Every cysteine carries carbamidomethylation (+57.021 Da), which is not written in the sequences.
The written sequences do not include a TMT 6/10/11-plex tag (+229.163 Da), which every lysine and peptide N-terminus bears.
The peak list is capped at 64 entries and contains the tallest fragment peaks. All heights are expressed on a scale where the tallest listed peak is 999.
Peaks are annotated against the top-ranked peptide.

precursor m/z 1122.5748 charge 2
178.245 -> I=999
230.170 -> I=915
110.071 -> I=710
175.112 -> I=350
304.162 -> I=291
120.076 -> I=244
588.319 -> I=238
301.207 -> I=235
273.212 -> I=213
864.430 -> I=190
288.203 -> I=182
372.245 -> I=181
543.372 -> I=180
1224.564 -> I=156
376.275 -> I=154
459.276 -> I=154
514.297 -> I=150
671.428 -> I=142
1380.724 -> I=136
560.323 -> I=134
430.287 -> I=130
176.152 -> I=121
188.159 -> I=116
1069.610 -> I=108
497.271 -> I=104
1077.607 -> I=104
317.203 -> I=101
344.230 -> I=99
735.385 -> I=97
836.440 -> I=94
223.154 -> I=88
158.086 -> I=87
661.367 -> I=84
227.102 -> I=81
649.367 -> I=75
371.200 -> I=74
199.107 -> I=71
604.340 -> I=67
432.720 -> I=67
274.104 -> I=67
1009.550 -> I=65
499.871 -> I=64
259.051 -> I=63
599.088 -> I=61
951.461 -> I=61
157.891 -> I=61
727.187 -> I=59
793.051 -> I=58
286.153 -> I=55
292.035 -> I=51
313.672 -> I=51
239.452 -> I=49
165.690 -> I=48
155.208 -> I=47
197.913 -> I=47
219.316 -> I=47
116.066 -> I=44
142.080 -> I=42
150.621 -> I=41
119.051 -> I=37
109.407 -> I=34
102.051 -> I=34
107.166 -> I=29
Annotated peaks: y2 (288.203) | y4 (514.297) | y5 (661.367) | y9 (1077.607) | y12 (1380.724) | b1 (301.207) | b2 (372.245) | b3 (459.276) | b4 (588.319) | b5 (735.385) | b6 (864.430) | b7 (951.461) | b10 (1224.564) | y4-NH3 (497.271) | a1 (273.212) | a4 (560.323) | a6 (836.440) | int. SEG (274.104) | tag ion (230.170)
Sequences that fit: {"AASEFESSEGVFLFPELR": 0.99}
Calculated monoisotopic mass: 2243.1313 Da
Precursor mass error: +1.7 ppm
Share of listed intensity explained: 39%
Backbone bonds with an ion: 12 of 17
Species: Homo sapiens
Observed mass: 2243.135 Da
Residues the ladder does not order: S8-E9, V11-L13, P15-E16, L17-R18

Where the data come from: Sample from Homo sapiens. Sample conditions: material: secretome (cell culture supernatant). Protein digestion was performed with trypsin. The mass spectrometer used for acquisition was Q Exactive.